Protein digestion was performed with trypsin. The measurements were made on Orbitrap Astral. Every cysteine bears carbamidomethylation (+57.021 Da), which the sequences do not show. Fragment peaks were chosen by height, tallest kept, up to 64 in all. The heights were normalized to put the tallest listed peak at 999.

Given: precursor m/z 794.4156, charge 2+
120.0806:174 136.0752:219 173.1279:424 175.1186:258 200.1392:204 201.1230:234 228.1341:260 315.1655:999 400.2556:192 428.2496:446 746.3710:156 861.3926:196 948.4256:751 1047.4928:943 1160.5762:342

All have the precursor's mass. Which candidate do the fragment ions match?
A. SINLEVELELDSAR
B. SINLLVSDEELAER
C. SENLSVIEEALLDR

Selected: B, SINLLVSDEELAER. How many b and y ions match? 5 for A, 9 for B and 1 for C.

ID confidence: 99%
Peaks accounted for:
173.1279 → a2
175.1186 → y1
200.1392 → int(IN-CO)
201.1230 → b2
228.1341 → int(IN)
315.1655 → b3
400.2556 → a4
428.2496 → b4
746.3710 → y6
861.3926 → y7
948.4256 → y8
1047.4928 → y9
1160.5762 → y10